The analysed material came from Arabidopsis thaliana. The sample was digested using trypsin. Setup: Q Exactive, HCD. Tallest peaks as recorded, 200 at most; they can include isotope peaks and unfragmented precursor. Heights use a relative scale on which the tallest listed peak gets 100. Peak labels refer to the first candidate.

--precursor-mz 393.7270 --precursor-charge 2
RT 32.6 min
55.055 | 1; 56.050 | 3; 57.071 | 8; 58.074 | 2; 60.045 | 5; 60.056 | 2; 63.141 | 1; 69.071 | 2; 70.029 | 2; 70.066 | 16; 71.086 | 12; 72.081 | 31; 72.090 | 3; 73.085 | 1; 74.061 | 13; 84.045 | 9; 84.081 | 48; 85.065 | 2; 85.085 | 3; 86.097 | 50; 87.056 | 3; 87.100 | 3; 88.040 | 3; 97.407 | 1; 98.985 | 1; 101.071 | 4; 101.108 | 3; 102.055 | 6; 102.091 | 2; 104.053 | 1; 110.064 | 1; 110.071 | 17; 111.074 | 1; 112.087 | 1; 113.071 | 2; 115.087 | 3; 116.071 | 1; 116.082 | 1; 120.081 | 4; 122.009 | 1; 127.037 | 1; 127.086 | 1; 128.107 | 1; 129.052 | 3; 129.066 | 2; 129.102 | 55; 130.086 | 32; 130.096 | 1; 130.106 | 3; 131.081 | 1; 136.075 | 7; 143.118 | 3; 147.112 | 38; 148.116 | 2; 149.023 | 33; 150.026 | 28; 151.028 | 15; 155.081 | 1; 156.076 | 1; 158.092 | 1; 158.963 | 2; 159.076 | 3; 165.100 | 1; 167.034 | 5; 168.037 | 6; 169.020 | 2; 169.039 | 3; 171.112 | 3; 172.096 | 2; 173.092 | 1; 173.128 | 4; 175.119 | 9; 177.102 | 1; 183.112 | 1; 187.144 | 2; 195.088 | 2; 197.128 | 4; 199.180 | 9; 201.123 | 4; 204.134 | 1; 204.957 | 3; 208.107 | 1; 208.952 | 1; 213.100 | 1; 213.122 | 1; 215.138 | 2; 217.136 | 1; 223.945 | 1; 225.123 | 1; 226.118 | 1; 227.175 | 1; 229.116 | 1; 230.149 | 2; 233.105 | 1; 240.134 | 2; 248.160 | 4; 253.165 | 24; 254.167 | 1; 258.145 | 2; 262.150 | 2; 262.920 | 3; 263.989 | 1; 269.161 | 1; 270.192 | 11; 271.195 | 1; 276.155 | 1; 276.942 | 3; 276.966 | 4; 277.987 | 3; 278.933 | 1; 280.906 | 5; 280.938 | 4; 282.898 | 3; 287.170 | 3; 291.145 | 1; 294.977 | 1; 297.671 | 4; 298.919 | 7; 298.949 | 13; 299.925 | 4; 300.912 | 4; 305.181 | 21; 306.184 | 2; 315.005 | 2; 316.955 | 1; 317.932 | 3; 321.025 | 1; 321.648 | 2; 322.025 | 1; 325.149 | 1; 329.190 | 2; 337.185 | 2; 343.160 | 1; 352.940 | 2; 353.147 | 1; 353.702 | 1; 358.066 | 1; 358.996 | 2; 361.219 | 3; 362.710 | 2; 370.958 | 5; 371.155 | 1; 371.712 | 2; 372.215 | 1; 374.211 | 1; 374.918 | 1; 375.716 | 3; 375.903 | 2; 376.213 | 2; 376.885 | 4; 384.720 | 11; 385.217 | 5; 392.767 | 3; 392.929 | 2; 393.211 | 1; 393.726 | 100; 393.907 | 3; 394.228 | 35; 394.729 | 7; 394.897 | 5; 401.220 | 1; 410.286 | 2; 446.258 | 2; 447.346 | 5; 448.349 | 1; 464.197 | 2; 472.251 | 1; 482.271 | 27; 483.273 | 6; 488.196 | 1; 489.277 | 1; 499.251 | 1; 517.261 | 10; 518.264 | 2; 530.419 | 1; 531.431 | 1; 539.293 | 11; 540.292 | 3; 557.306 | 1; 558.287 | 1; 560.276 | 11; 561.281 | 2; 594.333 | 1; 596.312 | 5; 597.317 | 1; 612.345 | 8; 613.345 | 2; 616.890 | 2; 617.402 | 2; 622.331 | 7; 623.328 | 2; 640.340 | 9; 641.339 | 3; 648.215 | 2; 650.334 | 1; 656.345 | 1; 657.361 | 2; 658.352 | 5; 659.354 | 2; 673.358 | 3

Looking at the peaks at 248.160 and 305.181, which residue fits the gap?
Between the peaks lies a gap of 57.021, matching glycine (G), for which the residue mass is 57.021.

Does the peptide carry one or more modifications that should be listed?
Negative.

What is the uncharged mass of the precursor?
785.439 Da, obtained as 2 × (m/z − 1.00728).

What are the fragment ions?
147.112 -> y1 +K | 248.160 -> y2 +T | 305.181 -> y3 +G | 517.261 -> y5 +PD | 673.358 -> y6 +R | 337.185 -> y6²⁺ | 270.192 -> b2 +IR | 482.271 -> b4 +PD | 539.293 -> b5 +G | 640.340 -> b6 +T | 129.102 -> y1-H2O | 130.086 -> y1-NH3 | 230.149 -> y2-H2O | 287.170 -> y3-H2O | 499.251 -> y5-H2O | 253.165 -> b2-NH3 | 622.331 -> b6-H2O | 612.345 -> a6 | 384.720 -> p-H2O²⁺ | 385.217 -> p-NH3²⁺ | 393.726 -> p²⁺ | 371.155 -> internal PDGT | 70.066 -> immonium P | 74.061 -> immonium T | 84.081 -> immonium K-NH3 | 86.097 -> immonium L/I | 88.040 -> immonium D | 101.108 -> immonium K | 112.087 -> immonium R-NH3 | 85.085 -> immonium K-NH3 iso1 | 87.100 -> immonium L/I iso1 | 130.106 -> y1-H2O iso1 | 148.116 -> y1 iso1 | 254.167 -> b2-NH3 iso1 | 271.195 -> b2 iso1 | 306.184 -> y3 iso1 | 394.228 -> p²⁺ iso1 | 394.729 -> p²⁺ iso2 | 483.273 -> b4 iso1 | 518.264 -> y5 iso1 | 540.292 -> b5 iso1 | 613.345 -> a6 iso1 | 641.339 -> b6 iso1

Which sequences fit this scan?
IRPDGTK
Est. probability: 95%
Lower-ranked matches: none close

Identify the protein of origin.
Large ribosomal subunit protein uL23z (RPL23AA, Q8LD46), residues 126 to 132 (shared; other genes: 4).

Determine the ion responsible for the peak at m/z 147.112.
For m/z 147.112, the assignment is y1: the last residue (K), charge 1+.

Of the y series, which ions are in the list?
y1, y2, y3, y5 and y6.

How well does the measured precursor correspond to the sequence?
Theoretical m/z = 393.7271, thus error = -0.1 ppm.